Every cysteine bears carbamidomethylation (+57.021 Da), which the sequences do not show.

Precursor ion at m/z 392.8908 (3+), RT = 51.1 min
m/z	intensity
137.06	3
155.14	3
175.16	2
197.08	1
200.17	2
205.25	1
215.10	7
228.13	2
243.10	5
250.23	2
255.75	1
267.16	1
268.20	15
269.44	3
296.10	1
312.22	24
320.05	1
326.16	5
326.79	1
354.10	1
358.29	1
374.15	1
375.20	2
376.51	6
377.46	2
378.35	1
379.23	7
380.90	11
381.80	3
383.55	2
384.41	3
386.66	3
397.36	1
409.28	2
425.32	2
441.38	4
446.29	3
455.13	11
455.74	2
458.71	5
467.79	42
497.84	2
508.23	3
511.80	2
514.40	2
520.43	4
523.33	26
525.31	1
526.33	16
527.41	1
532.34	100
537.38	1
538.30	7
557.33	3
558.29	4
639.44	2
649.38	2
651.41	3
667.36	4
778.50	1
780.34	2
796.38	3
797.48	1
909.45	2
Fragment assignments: 155.14 is y1 +K[+8.0142]; 268.20 is y2 +L; 526.33 is y4 +EE; 467.79 is y7(2+) +R[+10.0083]EL; 532.34 is y8(2+) +E; 243.10 is b2 +LE; 409.28 is b3 +R[+10.0083]; 538.30 is b4 +E; 651.41 is b5 +L; 326.16 is b5(2+); 780.34 is b6 +E; 455.13 is b7(2+) +E; 137.06 is y1-H2O; 379.23 is y3-H2O; 523.33 is y8-H2O(2+); 446.29 is b7-H2O(2+); 215.10 is a2; 527.41 is y4 13C
Possible identities:
1. LER[+10.0083]ELEELK[+8.0142] - 99%
Chemical formula: C38[13C]12H87N7[15N]6O18
Matched intensity: 67%
Cleavages seen: 8 of 8
Source protein: Transcription elongation factor GreA (greA, A6QHF1)
Protein positions: 17-25
Species: Staphylococcus aureus
Order not shown by the fragments: none

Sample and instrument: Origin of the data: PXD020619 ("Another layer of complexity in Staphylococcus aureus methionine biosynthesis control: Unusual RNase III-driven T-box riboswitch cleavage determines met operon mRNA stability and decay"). Biological source: Staphylococcus aureus subsp. aureus str. Newman. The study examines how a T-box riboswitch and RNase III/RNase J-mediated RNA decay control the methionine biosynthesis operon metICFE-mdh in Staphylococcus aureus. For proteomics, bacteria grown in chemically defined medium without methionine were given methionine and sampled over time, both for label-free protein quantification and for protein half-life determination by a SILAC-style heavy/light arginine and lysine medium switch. Proteolysis was carried out with trypsin. These are CID spectra. Fragments were measured at unit resolution, so match them within 0.5 m/z.